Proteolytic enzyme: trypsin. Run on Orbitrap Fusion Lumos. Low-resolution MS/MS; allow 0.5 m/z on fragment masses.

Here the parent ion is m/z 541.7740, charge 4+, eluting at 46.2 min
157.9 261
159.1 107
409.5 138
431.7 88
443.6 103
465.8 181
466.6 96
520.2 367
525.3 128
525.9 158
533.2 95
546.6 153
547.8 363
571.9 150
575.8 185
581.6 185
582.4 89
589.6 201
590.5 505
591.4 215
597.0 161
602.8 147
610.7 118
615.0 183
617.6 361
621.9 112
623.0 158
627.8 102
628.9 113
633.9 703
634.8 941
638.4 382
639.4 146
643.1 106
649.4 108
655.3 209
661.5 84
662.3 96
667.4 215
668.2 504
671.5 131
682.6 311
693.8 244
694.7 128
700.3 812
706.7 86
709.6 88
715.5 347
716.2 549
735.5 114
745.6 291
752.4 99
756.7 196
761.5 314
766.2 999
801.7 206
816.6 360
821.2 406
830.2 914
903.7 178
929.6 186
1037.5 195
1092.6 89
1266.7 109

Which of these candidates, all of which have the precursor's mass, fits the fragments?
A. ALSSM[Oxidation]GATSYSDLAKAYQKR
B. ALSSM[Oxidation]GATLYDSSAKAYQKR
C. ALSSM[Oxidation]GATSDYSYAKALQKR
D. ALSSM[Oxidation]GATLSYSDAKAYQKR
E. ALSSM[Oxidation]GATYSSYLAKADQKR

E

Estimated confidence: 0.99
Fragment ions: 546.6 = y4; 617.6 = y5; 745.6 = y6; 816.6 = y7; 929.6 = y8; 1092.6 = y9; 590.5 = y10^2; 1266.7 = y11; 633.9 = y11^2; 715.5 = y12^2; 766.2 = y13^2; 830.2 = y15^2; 903.7 = y16^2; 735.5 = b8; 581.6 = y10-18^2